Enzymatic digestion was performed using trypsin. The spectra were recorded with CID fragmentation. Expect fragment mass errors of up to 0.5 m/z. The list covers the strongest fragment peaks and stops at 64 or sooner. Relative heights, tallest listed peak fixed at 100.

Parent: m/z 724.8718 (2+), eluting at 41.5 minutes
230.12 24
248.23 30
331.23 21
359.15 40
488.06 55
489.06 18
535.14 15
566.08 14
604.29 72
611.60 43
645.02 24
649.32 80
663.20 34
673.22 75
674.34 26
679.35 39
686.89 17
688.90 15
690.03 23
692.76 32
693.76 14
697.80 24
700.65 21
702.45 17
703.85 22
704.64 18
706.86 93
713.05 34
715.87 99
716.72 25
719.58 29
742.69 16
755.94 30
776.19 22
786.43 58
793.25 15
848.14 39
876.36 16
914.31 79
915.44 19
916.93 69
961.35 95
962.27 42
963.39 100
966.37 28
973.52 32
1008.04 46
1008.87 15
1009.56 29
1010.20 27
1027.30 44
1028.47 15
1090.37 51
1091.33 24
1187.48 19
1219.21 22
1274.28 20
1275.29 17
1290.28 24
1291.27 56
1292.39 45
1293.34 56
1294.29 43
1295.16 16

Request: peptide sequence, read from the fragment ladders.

The 2+ precursor at m/z 724.8718 corresponds to a neutral mass of 1447.729 Da.

y ions read from the C-terminal end; the starting point is water plus a proton (19.018):
y(n) 535.14: +516.12 = an unread stretch
y(n) 663.20: +128.06 = Q
y(n) 776.19: +112.99 = L/I
y(n) 961.35: +185.16 = possibly A + N, or G + Q
y(n) 1090.37: +129.02 = E
Step from the final y ion to the whole peptide (MH+): 358.37 = E with the terminal +229.16

The b series goes from the N-terminus, and its starting value is a proton (1.007):
b1 359.15: +358.14 = E with the terminal +229.16
b2 488.06: +128.91 = E
b4 673.22: +185.16 = possibly A + N, or G + Q
b5 786.43: +113.21 = L/I
b6 914.31: +127.88 = Q
b7 1027.30: +112.99 = L/I
b8 1187.48: +160.18 = C(+57.02)
Gap between the last b ion and the whole peptide (MH+, less water): 243.25 = possibly D + Q, or E + N, or G + W, or R + S

What the steps support is [TMT6plex]-EE[gap 185.16]LQLC[Carbamidomethyl][gap 243.25]; they leave the rest open. Leu and Ile weigh the same, so both are written L.

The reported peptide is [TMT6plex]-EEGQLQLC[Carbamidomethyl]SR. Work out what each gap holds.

- GQ: calculated 185.080, observed 185.16
- SR: calculated 243.133, observed 243.25
Whole peptide: calculated 1447.729 Da, measured 1447.729.

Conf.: 0.99
Explained peaks: 535.14 = y(4), 663.20 = y(5), 776.19 = y(6), 961.35 = y(8), 1090.37 = y(9), 359.15 = b(1), 488.06 = b(2), 673.22 = b(4), 786.43 = b(5), 914.31 = b(6), 1027.30 = b(7), 1187.48 = b(8), 331.23 = a(1), 715.87 = prec-H2O²⁺, 489.06 = b(2) isotope, 674.34 = b(4) isotope, 915.44 = b(6) isotope, 962.27 = y(8) isotope, 1028.47 = b(7) isotope, 1091.33 = y(9) isotope